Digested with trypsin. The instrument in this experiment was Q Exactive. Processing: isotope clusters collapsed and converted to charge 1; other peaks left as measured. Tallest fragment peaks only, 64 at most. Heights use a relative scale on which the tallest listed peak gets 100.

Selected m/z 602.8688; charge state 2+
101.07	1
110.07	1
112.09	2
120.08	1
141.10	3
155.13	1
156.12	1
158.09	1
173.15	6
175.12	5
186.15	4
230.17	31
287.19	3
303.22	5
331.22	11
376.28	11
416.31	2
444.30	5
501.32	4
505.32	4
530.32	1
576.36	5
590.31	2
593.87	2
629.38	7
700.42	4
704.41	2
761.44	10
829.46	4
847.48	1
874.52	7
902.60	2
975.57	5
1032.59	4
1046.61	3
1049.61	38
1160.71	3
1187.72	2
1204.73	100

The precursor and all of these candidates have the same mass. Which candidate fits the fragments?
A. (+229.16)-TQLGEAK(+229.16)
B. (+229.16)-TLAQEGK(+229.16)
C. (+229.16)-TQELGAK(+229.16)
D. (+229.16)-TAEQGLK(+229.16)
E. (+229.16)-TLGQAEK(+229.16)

Option: E; peptide: (+229.16)-TLGQAEK(+229.16). Series b and y, matched ions: 6 for A, 6 for B, 4 for C, 4 for D and 12 for E.

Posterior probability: 99%
What each peak is:
376.28: y1
505.32: y2
576.36: y3
704.41: y4
761.44: y5
874.52: y6
331.22: b1
444.30: b2
501.32: b3
629.38: b4
700.42: b5
829.46: b6
303.22: a1
416.31: a2
593.87: p-H2O++
1204.73: p
101.07: imm. Q
230.17: whole tag